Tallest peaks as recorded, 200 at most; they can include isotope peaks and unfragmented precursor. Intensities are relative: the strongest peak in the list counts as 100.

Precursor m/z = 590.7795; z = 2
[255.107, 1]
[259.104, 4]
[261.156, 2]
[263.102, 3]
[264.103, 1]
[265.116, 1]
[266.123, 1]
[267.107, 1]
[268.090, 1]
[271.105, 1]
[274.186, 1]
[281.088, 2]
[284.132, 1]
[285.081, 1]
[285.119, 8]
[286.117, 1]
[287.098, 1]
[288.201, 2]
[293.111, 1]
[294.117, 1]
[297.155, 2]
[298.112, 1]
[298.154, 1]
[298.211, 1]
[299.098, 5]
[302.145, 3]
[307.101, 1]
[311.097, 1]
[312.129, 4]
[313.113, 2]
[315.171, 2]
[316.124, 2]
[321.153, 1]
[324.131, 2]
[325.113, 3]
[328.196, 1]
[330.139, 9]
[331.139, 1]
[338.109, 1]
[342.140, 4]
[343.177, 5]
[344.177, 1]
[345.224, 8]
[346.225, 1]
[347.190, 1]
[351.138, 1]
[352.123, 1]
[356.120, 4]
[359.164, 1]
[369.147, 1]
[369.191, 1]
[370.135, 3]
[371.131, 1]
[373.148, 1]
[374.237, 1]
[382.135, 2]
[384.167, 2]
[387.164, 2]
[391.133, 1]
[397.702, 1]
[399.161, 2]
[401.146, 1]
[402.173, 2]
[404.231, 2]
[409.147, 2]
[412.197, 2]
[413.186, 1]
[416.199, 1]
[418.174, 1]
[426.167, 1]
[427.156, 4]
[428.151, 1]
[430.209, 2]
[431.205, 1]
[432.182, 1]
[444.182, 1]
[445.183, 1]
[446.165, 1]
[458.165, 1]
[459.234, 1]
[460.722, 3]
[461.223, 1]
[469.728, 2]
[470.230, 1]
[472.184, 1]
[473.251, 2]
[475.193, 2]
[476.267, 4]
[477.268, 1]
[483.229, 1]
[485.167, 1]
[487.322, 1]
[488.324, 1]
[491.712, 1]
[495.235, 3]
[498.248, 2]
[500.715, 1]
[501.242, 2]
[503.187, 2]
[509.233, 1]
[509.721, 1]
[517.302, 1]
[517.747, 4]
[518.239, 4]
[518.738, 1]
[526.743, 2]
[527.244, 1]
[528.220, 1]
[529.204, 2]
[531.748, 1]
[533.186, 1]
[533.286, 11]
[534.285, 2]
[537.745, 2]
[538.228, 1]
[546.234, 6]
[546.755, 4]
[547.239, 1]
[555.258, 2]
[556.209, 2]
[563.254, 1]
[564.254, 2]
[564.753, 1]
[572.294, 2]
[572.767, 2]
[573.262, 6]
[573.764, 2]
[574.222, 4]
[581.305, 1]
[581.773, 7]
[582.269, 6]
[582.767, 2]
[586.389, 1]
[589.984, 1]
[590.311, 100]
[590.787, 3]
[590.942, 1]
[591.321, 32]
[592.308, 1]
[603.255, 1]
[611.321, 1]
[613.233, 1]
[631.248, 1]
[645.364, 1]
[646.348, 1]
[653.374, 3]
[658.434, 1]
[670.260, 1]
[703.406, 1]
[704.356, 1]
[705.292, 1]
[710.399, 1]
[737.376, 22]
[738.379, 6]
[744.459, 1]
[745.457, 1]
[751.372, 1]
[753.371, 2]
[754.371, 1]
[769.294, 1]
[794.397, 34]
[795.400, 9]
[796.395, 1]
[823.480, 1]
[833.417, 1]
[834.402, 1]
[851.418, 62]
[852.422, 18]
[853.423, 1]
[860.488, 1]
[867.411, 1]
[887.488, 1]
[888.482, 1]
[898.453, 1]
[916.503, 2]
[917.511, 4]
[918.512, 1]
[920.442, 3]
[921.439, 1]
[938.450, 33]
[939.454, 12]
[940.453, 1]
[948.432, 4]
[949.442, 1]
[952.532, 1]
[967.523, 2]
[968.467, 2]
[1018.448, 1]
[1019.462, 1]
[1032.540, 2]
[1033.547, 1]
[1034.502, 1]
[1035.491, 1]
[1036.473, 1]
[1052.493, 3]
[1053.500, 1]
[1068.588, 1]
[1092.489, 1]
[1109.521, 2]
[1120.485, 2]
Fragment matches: 288.201 is y2, 345.224 is y3, 476.267 is y4, 533.286 is y5, 737.376 is y7, 369.191 is y7^2, 794.397 is y8, 397.702 is y8^2, 851.418 is y9, 938.450 is y10, 469.728 is y10^2, 1052.493 is y11, 1109.521 is y12, 555.258 is y12^2, 330.139 is b4, 387.164 is b5, 444.182 is b6, 705.292 is b9, 328.196 is y3-NH3, 459.234 is y4-NH3, 920.442 is y10-H2O, 460.722 is y10-H2O^2, 517.747 is y11-H2O^2, 518.239 is y11-NH3^2, 1092.489 is y12-NH3, 312.129 is b4-H2O, 313.113 is b4-NH3, 369.147 is b5-H2O, 370.135 is b5-NH3, 427.156 is b6-NH3, 574.222 is b7-NH3, 631.248 is b8-NH3, 302.145 is a4, 359.164 is a5, 581.773 is precursor-H2O^2, 259.104 is internal GNS, 316.124 is internal GNSG, 346.225 is y3 M+1, 461.223 is y10-H2O^2 M+1, 470.230 is y10^2 M+1, 477.268 is y4 M+1, 518.738 is y11-NH3^2 M+1, 534.285 is y5 M+1, 738.379 is y7 M+1, 795.400 is y8 M+1, 852.422 is y9 M+1, 853.423 is y9 M+2, 921.439 is y10-H2O M+1, 939.454 is y10 M+1, 940.453 is y10 M+2, 1053.500 is y11 M+1
Likeliest peptide: AGNSGGFGGMGLR
P(correct): 99%
Modifications: none; Chemical formula: C48H77N17O16S; Theoretical neutral mass: 1179.5455 Da; Mass error: -0.9 ppm; Explained intensity: 47%; Cleavages seen: 10 of 12; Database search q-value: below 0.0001

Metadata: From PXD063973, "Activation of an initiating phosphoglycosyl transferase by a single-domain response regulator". Source species: Myxococcus xanthus DK 1622. Conditions of this sample: strain: DK1622 background; material: cells. Proteolysis: trypsin. MS/MS on Orbitrap Exploris 480, fragmentation by HCD.